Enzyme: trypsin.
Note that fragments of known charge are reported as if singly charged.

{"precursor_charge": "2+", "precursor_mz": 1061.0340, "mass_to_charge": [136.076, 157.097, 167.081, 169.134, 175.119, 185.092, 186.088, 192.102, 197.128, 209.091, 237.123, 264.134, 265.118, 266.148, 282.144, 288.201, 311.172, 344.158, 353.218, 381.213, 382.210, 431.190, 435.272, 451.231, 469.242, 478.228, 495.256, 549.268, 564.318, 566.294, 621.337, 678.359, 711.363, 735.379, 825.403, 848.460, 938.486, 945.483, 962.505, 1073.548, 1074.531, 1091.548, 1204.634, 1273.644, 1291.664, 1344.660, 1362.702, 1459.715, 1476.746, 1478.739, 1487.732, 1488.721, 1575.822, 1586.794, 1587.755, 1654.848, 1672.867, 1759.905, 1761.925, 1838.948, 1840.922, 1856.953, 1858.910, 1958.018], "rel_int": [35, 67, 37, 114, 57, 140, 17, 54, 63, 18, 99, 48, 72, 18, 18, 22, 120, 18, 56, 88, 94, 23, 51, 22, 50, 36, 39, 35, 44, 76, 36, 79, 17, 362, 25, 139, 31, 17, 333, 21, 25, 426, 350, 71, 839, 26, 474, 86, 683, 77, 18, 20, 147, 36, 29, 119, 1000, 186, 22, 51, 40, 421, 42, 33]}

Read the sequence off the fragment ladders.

With a charge of 2+, the precursor at m/z 1061.0340 amounts to 2120.053 Da as a neutral molecule.

y series, read from the C-terminus, beginning at water plus a proton (19.018):
y1 175.119: +156.101 = R
y2 288.201: +113.082 = L/I
y3 435.272: +147.071 = F
y4 564.318: +129.046 = E
y5 621.337: +57.019 = G
y6 678.359: +57.022 = G
y7 735.379: +57.020 = G
y8 848.460: +113.081 = L/I
y9 962.505: +114.045 = N
y10 1091.548: +129.043 = E
y11 1204.634: +113.086 = L/I
y12 1291.664: +87.030 = S
y13 1362.702: +71.038 = A
y14 1476.746: +114.044 = N
y15 1575.822: +99.076 = V
y16 1672.867: +97.045 = P
y17 1759.905: +87.038 = S
y18 1856.953: +97.048 = P
Spacing between the final y ion and MH+: 264.11 = possibly T + Y

Partial sequence: {264.11}PSPVNASLENLGGGEFLR. I and L are not distinguished.

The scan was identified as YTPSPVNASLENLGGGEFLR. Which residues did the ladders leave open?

264.11: YT, 264.111 by calculation
The peptide's calculated mass is 2120.054 Da.

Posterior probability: 0.99
Peak assignments: 175.119 -> y1, 288.201 -> y2, 435.272 -> y3, 564.318 -> y4, 621.337 -> y5, 678.359 -> y6, 735.379 -> y7, 848.460 -> y8, 962.505 -> y9, 1091.548 -> y10, 1204.634 -> y11, 1291.664 -> y12, 1362.702 -> y13, 1476.746 -> y14, 1575.822 -> y15, 1672.867 -> y16, 1759.905 -> y17, 1856.953 -> y18, 265.118 -> b2, 945.483 -> y9-NH3, 1073.548 -> y10-H2O, 1074.531 -> y10-NH3, 1273.644 -> y12-H2O, 1459.715 -> y14-NH3, 1654.848 -> y16-H2O, 1838.948 -> y18-H2O, 344.158 -> b3-H2O, 431.190 -> b4-H2O, 237.123 -> a2, 157.097 -> PS-CO internal, 167.081 -> PS-H2O internal, 169.134 -> PV-CO internal, 185.092 -> PS internal, 186.088 -> NA internal, 197.128 -> PV internal, 264.134 -> PSP-H2O internal, 282.144 -> PSP internal, 311.172 -> PVN internal, 381.213 -> PSPV internal, 382.210 -> PVNA internal, 469.242 -> PVNAS internal, 495.256 -> PSPVN internal, 566.294 -> PSPVNA internal, 136.076 -> immonium Y